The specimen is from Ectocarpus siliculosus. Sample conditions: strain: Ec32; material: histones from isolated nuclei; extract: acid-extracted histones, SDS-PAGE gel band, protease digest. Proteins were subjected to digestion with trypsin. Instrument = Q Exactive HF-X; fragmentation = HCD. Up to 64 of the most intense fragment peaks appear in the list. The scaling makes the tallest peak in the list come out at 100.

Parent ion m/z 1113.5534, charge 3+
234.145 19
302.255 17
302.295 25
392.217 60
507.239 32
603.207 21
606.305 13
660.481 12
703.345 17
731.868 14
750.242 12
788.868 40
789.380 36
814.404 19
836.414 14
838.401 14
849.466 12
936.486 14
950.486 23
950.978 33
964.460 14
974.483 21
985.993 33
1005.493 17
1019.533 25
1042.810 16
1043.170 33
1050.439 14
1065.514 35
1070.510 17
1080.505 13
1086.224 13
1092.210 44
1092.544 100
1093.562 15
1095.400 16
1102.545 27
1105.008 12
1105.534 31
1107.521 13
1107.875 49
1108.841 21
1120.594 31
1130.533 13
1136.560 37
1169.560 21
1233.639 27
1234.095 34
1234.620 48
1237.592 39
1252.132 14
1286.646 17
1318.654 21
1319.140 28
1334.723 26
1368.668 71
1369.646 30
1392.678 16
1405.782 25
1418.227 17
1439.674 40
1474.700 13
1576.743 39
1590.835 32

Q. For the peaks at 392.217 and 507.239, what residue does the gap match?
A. Taking the difference yields 115.022, in agreement with aspartate (D), residue mass 115.027.

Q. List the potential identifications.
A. VINDNFGIKEALM(+15.99)TTVHAMTATQMVVDGTSK [99%]

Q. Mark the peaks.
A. 1092.544 -> prec-CH4SO+++ iso1, 1368.668 -> y13+, 392.217 -> y4+, 1107.875 -> prec-NH3+++, 1092.210 -> prec-CH4SO+++, 788.868 -> y15++, 1439.674 -> y14+, 1237.592 -> y12+, 1576.743 -> y15+, 1136.560 -> y11+, 1065.514 -> y10+, 985.993 -> b18++, 507.239 -> y5+, 950.486 -> b17++, 1169.560 -> y22++, 1318.654 -> y25++, 234.145 -> y2+, 1286.646 -> y25-CH4SO++, 703.345 -> b6+, 838.401 -> y16++, 964.460 -> y9+, 1252.132 -> b23++, 836.414 -> y8+, 606.305 -> y6+

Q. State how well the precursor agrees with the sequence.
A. The error is +0.8 ppm, given a calculated m/z of 1113.5525.

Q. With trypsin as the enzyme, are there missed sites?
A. 1, located after K9.

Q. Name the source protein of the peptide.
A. Glyceraldehyde-3-phosphate dehydrogenase (GAP, D7FSU9), residues 205 to 235.

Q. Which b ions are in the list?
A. b6, b17, b18 and b23.